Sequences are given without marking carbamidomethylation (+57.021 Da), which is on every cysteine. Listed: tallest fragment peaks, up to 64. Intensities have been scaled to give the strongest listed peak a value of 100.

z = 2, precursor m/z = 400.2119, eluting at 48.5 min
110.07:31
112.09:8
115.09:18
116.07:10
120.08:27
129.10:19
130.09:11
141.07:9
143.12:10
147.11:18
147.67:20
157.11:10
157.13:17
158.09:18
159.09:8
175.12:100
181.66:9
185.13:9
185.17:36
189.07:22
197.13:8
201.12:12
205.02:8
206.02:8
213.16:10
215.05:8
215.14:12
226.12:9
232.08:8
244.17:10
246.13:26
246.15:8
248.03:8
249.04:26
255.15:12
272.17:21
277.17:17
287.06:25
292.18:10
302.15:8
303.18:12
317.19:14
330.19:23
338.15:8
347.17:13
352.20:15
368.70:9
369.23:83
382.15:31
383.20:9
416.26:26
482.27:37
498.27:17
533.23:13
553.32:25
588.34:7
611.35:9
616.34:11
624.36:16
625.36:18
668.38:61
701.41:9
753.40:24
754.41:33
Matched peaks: [(112.09, "imm. R-17"), (157.11, "y1-18"), (158.09, "y1-17"), (175.12, "y1"), (189.07, "b2"), (255.15, "y2-17"), (272.17, "y2"), (302.15, "b3"), (352.20, "y3-17"), (369.23, "y3"), (498.27, "y4"), (611.35, "y5"), (668.38, "y6")]
Top hit: MGLEPPR
Match confidence: almost certain
Also possible: none in contention
Theoretical neutral mass: 798.4058 Da; Mass error: +4.3 ppm; Intensity explained: 32%; Cleavages seen: 6 of 6; From protein: Biotin synthase auxiliary protein (bsaP, P9WLT7); Residues: 36-42; Residues whose order the peaks leave open: none

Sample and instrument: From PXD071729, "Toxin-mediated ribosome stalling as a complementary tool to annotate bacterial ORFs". The sample was prepared from Mycobacterium tuberculosis H37Rv. The sample was digested using trypsin. The instrument in this experiment was Orbitrap Eclipse.